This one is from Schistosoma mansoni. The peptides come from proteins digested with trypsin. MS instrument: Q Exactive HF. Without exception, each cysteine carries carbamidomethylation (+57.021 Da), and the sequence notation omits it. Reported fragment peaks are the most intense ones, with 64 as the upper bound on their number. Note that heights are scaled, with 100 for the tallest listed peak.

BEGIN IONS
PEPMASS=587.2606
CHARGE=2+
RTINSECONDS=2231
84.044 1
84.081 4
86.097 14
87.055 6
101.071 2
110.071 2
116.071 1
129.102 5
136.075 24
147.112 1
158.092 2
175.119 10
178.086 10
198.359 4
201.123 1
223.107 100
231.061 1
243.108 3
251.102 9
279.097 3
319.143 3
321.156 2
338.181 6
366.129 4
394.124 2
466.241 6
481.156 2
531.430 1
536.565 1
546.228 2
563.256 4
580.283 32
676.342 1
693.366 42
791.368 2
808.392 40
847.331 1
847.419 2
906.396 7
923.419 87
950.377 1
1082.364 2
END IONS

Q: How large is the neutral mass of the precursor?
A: 1172.507 Da, the result of (m/z minus 1.00728) times 2.

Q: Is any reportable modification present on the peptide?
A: No reportable modification.

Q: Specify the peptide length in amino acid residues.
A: It has 9 residues.

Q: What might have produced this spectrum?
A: SYDDINQYR
Estimated confidence: 99%

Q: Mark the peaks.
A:
84.044  imm(Q-NH3)
86.097  imm(L/I)
87.055  imm(N)
101.071  imm(Q)
136.075  imm(Y)
158.092  y1-NH3
175.119  y1
223.107  a2
231.061  internal DD
243.108  internal NQ
251.102  b2
279.097  internal YD
321.156  y2-NH3
338.181  y2
366.129  b3
394.124  internal YDD
466.241  y3
481.156  b4
563.256  y4-NH3
580.283  y4
676.342  y5-NH3
693.366  y5
791.368  y6-NH3
808.392  y6
906.396  y7-NH3
923.419  y7

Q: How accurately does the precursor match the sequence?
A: The m/z calculates to 587.2622, so the error is -2.7 ppm.

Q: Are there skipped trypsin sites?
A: None present.

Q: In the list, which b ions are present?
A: b2, b3 and b4.

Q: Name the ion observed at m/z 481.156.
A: The peak at m/z 481.156 comes from b4, that is, the first 4 residues (SYDD), charge 1+.